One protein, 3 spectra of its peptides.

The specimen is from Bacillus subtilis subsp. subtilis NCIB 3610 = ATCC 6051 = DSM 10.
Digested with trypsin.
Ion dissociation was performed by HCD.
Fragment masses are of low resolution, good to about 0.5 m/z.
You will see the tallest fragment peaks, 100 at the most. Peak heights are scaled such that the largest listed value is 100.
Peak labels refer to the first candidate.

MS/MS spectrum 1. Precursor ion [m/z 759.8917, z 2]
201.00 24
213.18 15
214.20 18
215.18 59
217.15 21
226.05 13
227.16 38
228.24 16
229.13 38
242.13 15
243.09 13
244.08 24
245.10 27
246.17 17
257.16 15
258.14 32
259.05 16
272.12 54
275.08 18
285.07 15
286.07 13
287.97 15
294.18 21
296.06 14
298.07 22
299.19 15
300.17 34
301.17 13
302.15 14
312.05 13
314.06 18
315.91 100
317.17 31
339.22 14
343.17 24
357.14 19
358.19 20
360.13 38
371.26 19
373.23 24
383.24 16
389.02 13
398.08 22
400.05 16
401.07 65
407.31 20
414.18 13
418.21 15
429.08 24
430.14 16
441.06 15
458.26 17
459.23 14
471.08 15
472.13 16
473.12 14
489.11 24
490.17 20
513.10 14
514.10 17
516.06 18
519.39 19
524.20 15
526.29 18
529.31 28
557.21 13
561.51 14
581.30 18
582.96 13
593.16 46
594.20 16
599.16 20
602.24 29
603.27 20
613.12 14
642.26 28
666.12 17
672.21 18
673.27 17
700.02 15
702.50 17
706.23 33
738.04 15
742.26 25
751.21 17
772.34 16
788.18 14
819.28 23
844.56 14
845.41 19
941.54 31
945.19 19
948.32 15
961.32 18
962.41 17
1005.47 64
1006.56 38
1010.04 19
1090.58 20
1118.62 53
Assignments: 294.18 = y2 +M(+15.99)K | 407.31 = y3 +L | 593.16 = y5 +GE | 706.23 = y6 +L | 819.28 = y7 +I | 948.32 = y8 +E | 1005.47 = y9 +G | 1118.62 = y10 +I | 702.50 = y13++ +VGE | 215.18 = b2 +DV | 272.12 = b3 +G | 401.07 = b4 +E | 514.10 = b5 +I | 383.24 = b4-H2O | 244.08 = a3 | 594.20 = y5 13C | 1006.56 = y9 13C
ID: DVGEIGEILGELM(+15.99)K
Certainty: very high, 99%

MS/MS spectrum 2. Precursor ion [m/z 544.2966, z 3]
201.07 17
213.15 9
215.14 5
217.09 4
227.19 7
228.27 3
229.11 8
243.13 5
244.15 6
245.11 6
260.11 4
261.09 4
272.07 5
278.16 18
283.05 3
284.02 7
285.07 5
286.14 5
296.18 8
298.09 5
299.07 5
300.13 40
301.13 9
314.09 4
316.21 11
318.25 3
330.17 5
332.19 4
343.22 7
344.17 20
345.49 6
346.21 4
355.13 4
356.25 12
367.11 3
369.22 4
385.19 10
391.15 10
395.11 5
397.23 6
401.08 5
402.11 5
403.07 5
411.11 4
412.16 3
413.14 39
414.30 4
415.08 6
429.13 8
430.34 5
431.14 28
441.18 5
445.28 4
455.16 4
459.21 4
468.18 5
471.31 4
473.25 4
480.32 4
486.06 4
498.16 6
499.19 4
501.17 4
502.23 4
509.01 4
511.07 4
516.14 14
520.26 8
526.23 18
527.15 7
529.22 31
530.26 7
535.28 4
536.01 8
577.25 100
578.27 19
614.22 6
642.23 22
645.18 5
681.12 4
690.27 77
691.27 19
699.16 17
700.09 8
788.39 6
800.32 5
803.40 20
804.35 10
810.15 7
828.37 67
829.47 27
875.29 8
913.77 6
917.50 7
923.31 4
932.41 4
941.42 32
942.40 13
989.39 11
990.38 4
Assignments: 278.16 = y2 +MK | 391.15 = y3 +L | 520.26 = y4 +E | 577.25 = y5 +G | 690.27 = y6 +L | 803.40 = y7 +I | 932.41 = y8 +E | 989.39 = y9 +G | 244.15 = b2 +KD | 343.22 = b3 +V | 201.07 = b4++ +G | 529.22 = b5 +E | 642.23 = b6 +I | 699.16 = b7 +G | 828.37 = b8 +E | 941.42 = b9 +I | 502.23 = y4-H2O | 530.26 = b5 13C | 578.27 = y5 13C | 691.27 = y6 13C | 700.09 = b7 13C | 804.35 = y7 13C | 829.47 = b8 13C | 942.40 = b9 13C | 990.38 = y9 13C
ID: KDVGEIGEILGELMK
Certainty: very high, 99%

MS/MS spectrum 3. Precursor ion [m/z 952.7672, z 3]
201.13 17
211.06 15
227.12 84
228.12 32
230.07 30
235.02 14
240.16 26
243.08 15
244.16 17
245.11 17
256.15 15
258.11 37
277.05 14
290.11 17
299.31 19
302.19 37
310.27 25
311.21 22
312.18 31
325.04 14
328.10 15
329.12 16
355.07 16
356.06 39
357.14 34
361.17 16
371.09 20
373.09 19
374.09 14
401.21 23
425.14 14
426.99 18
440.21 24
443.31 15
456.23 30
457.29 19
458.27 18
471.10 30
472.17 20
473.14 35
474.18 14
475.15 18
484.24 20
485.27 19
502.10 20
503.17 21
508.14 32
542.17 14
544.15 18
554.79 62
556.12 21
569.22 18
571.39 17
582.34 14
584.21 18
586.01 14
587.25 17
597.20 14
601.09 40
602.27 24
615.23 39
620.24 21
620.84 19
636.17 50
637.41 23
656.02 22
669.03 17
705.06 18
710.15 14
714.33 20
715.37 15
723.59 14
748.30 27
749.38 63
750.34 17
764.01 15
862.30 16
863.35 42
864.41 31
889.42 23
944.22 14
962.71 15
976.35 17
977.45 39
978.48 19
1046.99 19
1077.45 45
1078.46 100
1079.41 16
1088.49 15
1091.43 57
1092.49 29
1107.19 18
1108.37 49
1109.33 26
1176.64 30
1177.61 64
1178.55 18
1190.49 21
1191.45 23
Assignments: 290.11 = y2 +DR | 361.17 = y3 +A | 508.14 = y4 +F | 636.17 = y5 +Q | 749.38 = y6 +I | 862.30 = y7 +L | 977.45 = y8 +D | 1091.43 = y9 +N | 1190.49 = y10 +V | 1108.37 = b10 | 554.79 = b10++ | 620.24 = b11++ +M | 750.34 = y6 13C | 978.48 = y8 13C | 1092.49 = y9 13C | 1109.33 = b10 13C
ID: (-17.03)-QQAESSDHNQMAVQEVNDLIQFADR
Certainty: very high, 99%

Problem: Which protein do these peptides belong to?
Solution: Uncharacterized protein YaaN (yaaN, P37535).

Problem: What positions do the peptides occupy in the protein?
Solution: KDVGEIGEILGELMK (91-105), DVGEIGEILGELMK (92-105), QQAESSDHNQMAVQEVNDLIQFADR (207-231).

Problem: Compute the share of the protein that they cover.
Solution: 40 of 386 residues (10%).